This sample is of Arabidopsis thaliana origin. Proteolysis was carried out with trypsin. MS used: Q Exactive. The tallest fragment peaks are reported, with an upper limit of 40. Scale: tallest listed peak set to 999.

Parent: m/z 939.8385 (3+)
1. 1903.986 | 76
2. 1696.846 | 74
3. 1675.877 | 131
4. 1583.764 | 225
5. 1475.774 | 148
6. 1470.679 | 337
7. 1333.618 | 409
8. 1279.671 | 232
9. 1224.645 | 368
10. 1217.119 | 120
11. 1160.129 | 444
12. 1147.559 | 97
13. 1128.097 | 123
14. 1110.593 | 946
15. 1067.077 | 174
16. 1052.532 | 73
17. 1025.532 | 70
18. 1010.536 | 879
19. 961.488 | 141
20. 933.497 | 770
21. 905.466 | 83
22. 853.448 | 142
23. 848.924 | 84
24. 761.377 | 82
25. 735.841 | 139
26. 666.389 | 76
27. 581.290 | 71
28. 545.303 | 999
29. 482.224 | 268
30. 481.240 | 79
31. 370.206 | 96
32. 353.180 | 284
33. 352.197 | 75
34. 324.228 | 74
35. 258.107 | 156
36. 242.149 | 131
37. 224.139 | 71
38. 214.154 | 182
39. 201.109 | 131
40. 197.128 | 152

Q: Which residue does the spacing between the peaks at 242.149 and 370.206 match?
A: The distance between the peaks is 128.057, which fits the residue mass of glutamine (Q), 128.059.

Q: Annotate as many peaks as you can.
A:
y5: 545.303
y7 +TD: 761.377
y9 +TV: 961.488
y11 +AD: 1147.559
y13 +GE: 1333.618
y14 +H: 1470.679
y14²⁺: 735.841
y15 +L: 1583.764
y16 +I: 1696.846
y16²⁺: 848.924
y17²⁺ +L: 905.466
y19²⁺ +PI: 1010.536
y20²⁺ +L: 1067.077
y21²⁺ +S: 1110.593
y22²⁺ +V: 1160.129
y23²⁺ +E: 1224.645
b2 +QL: 242.149
b3 +Q: 370.206
y24-H2O²⁺: 1279.671
b2-H2O: 224.139
b3-H2O: 352.197
b3-NH3: 353.180
b4-H2O: 481.240
b4-NH3: 482.224
b5-NH3: 581.290
b21-H2O²⁺: 1128.097
a2: 214.154
QE internal: 258.107
LPI internal: 324.228

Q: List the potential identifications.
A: QLQEVSLPILILHGEADTVTDPSVSR [99%]

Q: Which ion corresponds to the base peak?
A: m/z 545.303 is identified as y5, representing the last 5 residues (PSVSR), charge 1+.